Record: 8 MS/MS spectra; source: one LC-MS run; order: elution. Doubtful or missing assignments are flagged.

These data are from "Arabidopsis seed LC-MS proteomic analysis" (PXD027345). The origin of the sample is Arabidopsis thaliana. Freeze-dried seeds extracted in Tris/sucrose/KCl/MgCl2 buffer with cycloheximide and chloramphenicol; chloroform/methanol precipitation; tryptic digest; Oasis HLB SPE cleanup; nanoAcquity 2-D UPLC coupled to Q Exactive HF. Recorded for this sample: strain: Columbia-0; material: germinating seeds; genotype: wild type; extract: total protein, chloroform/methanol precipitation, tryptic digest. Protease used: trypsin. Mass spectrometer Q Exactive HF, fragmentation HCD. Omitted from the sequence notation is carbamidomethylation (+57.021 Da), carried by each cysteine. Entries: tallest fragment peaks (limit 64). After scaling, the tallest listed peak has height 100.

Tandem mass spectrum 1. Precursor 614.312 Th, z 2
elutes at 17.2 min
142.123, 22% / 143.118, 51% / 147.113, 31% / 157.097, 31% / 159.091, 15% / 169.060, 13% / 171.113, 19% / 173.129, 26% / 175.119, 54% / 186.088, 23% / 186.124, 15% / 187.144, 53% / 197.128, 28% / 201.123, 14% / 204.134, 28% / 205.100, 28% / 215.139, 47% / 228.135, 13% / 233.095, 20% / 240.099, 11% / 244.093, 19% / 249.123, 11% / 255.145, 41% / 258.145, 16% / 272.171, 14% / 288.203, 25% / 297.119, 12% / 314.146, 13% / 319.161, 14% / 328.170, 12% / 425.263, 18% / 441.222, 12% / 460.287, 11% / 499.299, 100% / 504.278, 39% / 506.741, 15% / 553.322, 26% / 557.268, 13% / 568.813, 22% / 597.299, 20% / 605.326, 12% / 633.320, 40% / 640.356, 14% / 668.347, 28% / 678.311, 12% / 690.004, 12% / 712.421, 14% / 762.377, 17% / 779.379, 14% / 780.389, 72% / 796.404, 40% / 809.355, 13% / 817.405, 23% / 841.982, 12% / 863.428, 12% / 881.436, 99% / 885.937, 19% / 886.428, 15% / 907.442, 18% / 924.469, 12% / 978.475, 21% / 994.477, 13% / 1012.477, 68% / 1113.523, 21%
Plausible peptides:
* LTMTFEGKDGK at M+1, 0.99
Source protein: Cytosolic isocitrate dehydrogenase [NADP] (CICDH, Q9SRZ6) | Observed mass: 1226.609 Da (M+1 peak)
Marked peaks: y1 147.113 | y2 204.134 | y3 319.161 | y5 504.278 | y6 633.320 | y7 780.389 | y8 881.436 | y8^2 441.222 | y9 1012.477 | y9^2 506.741 | y10 1113.523 | y10^2 557.268 | b2 215.139 | y2-18 186.124 | y7-18 762.377 | y8-18 863.428 | b2-18 197.128 | b3-18 328.170 | a2 187.144

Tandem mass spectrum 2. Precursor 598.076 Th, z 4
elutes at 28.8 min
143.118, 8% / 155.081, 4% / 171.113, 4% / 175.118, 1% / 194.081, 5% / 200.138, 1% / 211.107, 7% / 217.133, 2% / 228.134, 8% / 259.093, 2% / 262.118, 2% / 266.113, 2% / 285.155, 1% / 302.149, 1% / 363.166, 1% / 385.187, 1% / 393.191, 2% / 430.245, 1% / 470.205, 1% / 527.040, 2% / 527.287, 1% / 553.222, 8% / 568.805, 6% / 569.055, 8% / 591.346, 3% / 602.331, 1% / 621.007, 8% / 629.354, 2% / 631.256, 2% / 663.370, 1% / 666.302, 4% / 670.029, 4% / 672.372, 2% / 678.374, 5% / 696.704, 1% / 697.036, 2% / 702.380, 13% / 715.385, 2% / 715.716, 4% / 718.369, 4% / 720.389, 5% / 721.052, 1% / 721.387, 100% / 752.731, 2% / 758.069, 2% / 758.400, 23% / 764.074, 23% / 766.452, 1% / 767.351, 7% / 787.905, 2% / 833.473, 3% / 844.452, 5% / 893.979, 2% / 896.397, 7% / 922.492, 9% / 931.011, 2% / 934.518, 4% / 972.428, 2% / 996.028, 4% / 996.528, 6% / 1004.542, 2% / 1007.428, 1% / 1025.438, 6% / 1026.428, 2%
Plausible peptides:
* VQGPFGVIRPPLRGQRPQEEE, 0.90
Observed mass: 2388.275 Da | Specificity: one end was not made by the enzyme
Marked peaks: y5 631.256 | y12^2 718.369 | y16^2 931.011 | y16^3 621.007 | y17^2 1004.542 | y17^3 670.029 | y18^3 702.380 | y18^4 527.040 | y19^3 721.387 | y20^3 764.074 | b2 228.134 | b3 285.155 | y2-18 259.093 | y13-17^2 787.905 | y14-17^2 844.452 | y15-17^2 893.979 | y16-17^2 922.492 | y17-17^2 996.028 | b2-17 211.107 | a2 200.138 | GP internal 155.081 | GPF internal 302.149 | y18^4 isotope 527.287 | y17-17^2 isotope 996.528

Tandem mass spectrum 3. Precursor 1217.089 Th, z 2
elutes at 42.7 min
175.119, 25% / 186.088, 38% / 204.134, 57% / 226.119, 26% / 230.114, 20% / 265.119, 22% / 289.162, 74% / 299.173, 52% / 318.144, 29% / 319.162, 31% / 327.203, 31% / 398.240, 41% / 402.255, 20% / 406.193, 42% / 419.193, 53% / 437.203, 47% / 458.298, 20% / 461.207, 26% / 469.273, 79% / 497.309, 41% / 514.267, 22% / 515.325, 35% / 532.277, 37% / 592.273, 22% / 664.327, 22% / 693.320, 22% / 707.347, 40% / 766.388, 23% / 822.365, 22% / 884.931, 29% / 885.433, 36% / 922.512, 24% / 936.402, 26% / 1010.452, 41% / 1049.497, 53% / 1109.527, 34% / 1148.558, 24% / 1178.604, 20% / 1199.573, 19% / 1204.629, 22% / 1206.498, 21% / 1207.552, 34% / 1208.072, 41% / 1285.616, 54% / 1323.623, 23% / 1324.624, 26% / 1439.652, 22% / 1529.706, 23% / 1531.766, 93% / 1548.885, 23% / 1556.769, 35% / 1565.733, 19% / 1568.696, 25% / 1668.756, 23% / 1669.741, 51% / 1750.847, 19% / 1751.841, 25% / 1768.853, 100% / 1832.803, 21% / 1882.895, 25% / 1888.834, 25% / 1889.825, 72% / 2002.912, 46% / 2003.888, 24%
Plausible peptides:
* ATYTLNPDGTIHVLNETWSN(deam)GK at M+1, 0.90
Observed mass: 2432.163 Da (M+1 peak)
Marked peaks: y2 204.134 | y3 319.162 | y4 406.193 | y5 592.273 | y6 693.320 | y7 822.365 | y8 936.402 | y9 1049.497 | y10 1148.558 | y11 1285.616 | y14 1556.769 | y16 1768.853 | y16^2 884.931 | y17 1882.895 | b4 437.203 | b6 664.327 | y16-18 1750.847 | b3-18 318.144 | b4-18 419.193 | b5-18 532.277 | precursor-17^2 1208.072 | VLN internal 327.203 | y16^2 isotope 885.433 | y16-18 isotope 1751.841

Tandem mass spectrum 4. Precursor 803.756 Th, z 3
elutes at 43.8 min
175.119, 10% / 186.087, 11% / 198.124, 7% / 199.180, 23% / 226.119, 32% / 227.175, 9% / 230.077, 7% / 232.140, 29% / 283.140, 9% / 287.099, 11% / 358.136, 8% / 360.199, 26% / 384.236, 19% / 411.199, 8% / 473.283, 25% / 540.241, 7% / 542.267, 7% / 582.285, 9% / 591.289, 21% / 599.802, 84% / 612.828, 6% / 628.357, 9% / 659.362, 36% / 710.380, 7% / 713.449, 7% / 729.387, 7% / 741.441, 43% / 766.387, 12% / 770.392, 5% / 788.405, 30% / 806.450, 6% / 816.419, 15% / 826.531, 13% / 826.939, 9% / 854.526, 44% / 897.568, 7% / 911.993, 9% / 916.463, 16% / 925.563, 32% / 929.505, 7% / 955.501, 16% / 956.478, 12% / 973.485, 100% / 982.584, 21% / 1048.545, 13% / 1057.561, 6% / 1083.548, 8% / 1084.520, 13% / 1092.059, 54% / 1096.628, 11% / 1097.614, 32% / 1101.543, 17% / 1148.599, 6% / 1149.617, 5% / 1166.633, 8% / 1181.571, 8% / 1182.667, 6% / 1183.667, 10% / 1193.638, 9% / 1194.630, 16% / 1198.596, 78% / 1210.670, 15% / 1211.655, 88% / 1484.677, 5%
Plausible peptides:
* NLRPFLIAGN(deam)NPQGQEWLQGR, 0.50
* NLRPFLIAGNN(deam)PQGQEWLQGR, 0.40
* NLRPFLIAGNNPQGQEWLQGR at M+1, 0.05
Source protein: 12S seed storage protein CRB (CRB, P15456) | Observed mass: 2408.246 Da
Marked peaks under the best match: y1 175.119 | y2 232.140 | y3 360.199 | y4 473.283 | y5 659.362 | y6 788.405 | y7 916.463 | y8 973.485 | y9 1101.543 | y10 1198.596 | y10^2 599.802 | y13 1484.677 | b3 384.236 | b5 628.357 | b6 741.441 | b7 854.526 | b8 925.563 | b9 982.584 | b10 1097.614 | b11 1211.655 | y6-18 770.392 | y9-17 1084.520 | y9-18^2 542.267 | y10-17 1181.571 | y10-17^2 591.289 | y17-17^2 956.478 | b11-18 1193.638 | b11-17 1194.630 | a6 713.449 | a7 826.531 | a8 897.568 | QG internal 186.087 | PQ-28 internal 198.124 | LI-28 internal 199.180 | PQ internal 226.119 | LI internal 227.175 | N(deam)N internal 230.077 | PQG internal 283.140 | GN(deam)N internal 287.099 | AGN(deam)N internal 358.136 | PQGQ internal 411.199 | PQGQE internal 540.241

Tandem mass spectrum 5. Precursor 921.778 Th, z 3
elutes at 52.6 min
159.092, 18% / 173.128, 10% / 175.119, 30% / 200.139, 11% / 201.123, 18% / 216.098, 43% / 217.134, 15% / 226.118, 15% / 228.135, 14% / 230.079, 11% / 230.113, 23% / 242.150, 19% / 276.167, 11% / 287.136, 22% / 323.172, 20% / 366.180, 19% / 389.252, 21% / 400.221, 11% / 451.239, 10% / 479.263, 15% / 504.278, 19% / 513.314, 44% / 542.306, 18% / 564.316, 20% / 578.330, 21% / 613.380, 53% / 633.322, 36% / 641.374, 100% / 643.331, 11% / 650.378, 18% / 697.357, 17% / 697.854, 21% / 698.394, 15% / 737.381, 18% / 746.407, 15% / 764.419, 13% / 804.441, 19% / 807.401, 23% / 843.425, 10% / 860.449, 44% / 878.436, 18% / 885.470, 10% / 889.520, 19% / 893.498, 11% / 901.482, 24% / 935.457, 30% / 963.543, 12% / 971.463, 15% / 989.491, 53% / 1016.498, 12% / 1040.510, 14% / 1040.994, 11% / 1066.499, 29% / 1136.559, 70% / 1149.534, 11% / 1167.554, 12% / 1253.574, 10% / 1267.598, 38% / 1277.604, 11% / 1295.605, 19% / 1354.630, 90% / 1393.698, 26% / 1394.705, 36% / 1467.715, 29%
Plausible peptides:
* LDHLVN(deam)NAGMTQISMFENIEDITR at M+1, 0.90
Source protein: 11-beta-hydroxysteroid dehydrogenase 1A (HSD1, P0DKC5) | Observed mass: 2762.312 Da (M+1 peak)
Marked peaks: y1 175.119 | y2 276.167 | y3 389.252 | y4 504.278 | y5 633.322 | y6 746.407 | y7 860.449 | y8 989.491 | y9 1136.559 | y10 1267.598 | y11 1354.630 | y12 1467.715 | b3 366.180 | b4 479.263 | b5 578.330 | b7 807.401 | b8 878.436 | b9 935.457 | b10 1066.499 | b11 1167.554 | b12 1295.605 | y7-17 843.425 | b11-18 1149.534 | b12-18 1277.604 | a2 201.123 | NI-28 internal 200.139 | NI internal 228.135 | N(deam)N internal 230.079 | TQ internal 230.113 | QI internal 242.150

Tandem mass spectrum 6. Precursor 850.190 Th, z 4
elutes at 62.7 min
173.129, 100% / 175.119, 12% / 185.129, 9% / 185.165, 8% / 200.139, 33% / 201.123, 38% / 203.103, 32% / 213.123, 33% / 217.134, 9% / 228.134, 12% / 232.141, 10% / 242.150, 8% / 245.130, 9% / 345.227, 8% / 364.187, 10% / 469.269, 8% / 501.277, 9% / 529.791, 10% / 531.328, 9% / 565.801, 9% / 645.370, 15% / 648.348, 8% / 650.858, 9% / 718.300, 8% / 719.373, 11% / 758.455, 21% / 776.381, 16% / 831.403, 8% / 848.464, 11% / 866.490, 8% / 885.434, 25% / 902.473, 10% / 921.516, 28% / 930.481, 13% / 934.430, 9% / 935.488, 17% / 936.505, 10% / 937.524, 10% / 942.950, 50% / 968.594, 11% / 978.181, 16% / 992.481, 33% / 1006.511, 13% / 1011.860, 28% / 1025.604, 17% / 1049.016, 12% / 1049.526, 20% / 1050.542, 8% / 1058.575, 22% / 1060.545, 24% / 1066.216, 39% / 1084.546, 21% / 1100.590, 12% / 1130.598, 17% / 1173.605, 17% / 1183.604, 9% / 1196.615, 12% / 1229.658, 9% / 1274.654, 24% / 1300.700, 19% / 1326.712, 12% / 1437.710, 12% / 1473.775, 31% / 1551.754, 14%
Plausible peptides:
* SLYTQVRPNAVALVDAFNYTDHYLNSVLGR at M+1, 0.99
Observed mass: 3396.731 Da (M+1 peak)
Marked peaks: y1 175.119 | y2 232.141 | y3 345.227 | y5 531.328 | y6 645.370 | y7 758.455 | y8 921.516 | y9 1058.575 | y9^2 529.791 | y10 1173.605 | y11 1274.654 | y12 1437.710 | y13 1551.754 | y13^2 776.381 | y15^2 885.434 | y16^2 942.950 | y17^2 992.481 | y18^2 1049.016 | y19^2 1084.546 | y24^3 902.473 | y25^3 935.488 | y26^3 978.181 | y27^3 1011.860 | y28^3 1066.216 | b2 201.123 | b3 364.187 | b7 848.464 | b10 1130.598 | b10^2 565.801 | b11 1229.658 | b12 1300.700 | b12^2 650.858 | y16-17^2 934.430 | a2 173.129 | AL internal 185.129 | QV-28 internal 200.139 | QV internal 228.134 | AVA internal 242.150 | y18^2 isotope 1049.526

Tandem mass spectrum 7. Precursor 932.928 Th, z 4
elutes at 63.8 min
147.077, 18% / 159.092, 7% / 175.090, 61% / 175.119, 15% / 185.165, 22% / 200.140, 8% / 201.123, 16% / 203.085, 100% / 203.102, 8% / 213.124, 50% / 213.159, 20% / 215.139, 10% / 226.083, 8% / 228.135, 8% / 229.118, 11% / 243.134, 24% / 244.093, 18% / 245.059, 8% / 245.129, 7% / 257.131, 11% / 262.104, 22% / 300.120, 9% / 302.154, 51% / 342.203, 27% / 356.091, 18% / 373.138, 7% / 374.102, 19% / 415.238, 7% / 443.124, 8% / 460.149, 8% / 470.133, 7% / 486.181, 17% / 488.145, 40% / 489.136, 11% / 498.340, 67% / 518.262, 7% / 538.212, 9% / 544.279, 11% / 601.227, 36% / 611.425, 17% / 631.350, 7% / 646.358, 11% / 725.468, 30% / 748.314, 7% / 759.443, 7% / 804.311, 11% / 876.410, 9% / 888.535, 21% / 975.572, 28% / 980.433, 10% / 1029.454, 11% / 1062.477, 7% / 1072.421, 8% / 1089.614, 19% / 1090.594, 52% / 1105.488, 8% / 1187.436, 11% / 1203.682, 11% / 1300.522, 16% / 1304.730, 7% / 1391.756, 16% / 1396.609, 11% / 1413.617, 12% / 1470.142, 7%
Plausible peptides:
* AMVLEVFFACNKN(deam)EELAANYLLDHMHEFEDQ, 0.30
* AMVLEVFFACN(deam)KNEELAANYLLDHMHEFEDQ, 0.30
* AMVLEVFFACNKNEELAAN(deam)YLLDHMHEFEDQ, 0.25
The site of the modification is ambiguous.
Observed mass: 3727.683 Da
Marked peaks under the best match: y1 147.077 | y2 262.104 | y4 538.212 | y6 804.311 | y8 1072.421 | y9 1187.436 | y10 1300.522 | y11 1413.617 | y23^2 1396.609 | y24^2 1470.142 | y24^3 980.433 | y25^3 1029.454 | y26^3 1062.477 | y27^3 1105.488 | b2 203.085 | b3 302.154 | b4 415.238 | b5 544.279 | y2-18 244.093 | y3-18 373.138 | a2 175.090 | VLE internal 342.203

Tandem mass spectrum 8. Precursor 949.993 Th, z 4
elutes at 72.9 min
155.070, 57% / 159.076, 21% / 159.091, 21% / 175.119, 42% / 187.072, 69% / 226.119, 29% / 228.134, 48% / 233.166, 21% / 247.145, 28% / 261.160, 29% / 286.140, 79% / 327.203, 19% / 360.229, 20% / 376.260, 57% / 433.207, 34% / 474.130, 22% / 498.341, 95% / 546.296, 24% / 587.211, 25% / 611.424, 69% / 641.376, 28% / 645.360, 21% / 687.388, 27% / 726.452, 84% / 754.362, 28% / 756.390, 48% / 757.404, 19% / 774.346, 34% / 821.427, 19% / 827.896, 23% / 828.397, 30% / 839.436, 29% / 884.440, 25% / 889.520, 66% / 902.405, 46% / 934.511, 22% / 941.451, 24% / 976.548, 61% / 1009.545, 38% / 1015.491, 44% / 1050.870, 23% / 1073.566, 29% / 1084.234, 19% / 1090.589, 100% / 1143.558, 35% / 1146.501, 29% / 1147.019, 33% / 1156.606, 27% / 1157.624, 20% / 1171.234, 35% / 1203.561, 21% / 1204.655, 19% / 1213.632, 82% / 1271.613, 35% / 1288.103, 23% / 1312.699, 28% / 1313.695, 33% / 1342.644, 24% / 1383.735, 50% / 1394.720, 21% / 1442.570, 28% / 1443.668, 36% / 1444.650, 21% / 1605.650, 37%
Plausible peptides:
* GEVFIVPAGHPFTILSQ(deam)DQDFIAVGFGIYATNSKR at M+1, 0.45
* GEVFIVPAGHPFTILSQDQ(deam)DFIAVGFGIYATNSKR at M+1, 0.45
Observed mass: 3795.943 Da (M+1 peak)
Marked peaks under the best match: y1 175.119 | y7 839.436 | y9 1009.545 | y10 1156.606 | y11 1213.632 | y12 1312.699 | y13 1383.735 | y30^3 1084.234 | b2 187.072 | b3 286.140 | b4 433.207 | b5 546.296 | b6 645.360 | y7-18 821.427 | y8-18 934.511 | a2 159.076 | PAG internal 226.119 | AVG internal 228.134 | VFI internal 360.229 | y12 isotope 1313.695